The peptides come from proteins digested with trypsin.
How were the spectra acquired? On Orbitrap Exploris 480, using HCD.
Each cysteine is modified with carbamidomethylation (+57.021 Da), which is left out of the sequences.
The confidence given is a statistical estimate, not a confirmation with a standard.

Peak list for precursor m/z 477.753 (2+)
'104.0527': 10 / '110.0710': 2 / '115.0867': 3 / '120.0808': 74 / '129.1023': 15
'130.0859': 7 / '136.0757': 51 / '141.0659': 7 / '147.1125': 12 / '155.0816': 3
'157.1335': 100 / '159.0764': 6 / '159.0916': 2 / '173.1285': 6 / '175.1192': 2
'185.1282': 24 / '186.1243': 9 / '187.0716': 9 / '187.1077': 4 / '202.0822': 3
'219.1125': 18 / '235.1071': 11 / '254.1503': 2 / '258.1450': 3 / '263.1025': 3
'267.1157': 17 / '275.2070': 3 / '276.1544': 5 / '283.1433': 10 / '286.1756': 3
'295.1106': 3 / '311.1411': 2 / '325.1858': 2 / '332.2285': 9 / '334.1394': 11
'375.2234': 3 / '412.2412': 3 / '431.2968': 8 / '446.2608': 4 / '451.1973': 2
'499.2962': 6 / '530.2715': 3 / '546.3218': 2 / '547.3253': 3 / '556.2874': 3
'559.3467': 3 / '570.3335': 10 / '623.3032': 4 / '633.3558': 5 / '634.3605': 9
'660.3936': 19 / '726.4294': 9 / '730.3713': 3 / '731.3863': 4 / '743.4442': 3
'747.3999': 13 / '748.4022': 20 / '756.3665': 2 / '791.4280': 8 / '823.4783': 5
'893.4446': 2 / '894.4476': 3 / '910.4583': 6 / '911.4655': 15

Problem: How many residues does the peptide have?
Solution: 8 residues in total.

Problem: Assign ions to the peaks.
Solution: immonium M 104.05; y1-H2O 129.10; y1-NH3 130.09; immonium Y 136.08; y1 147.11; y2-H2O 258.15; a2 267.12; y2 276.15; TIA internal 286.18; b2 295.11; y3 375.22; y4 446.26; y5 559.35; y6 660.39; y7 791.43

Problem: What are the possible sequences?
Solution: YMTIAVEK
Est. probability: 0.99
Further peaks fit a co-eluting peptide: AIADFYNSDVGKK (3+, m/z 476.58): b2 185.13; y2 275.21; y3 332.23; y4 431.30; y5 546.32; y6 633.36; y7 747.40; y8 910.46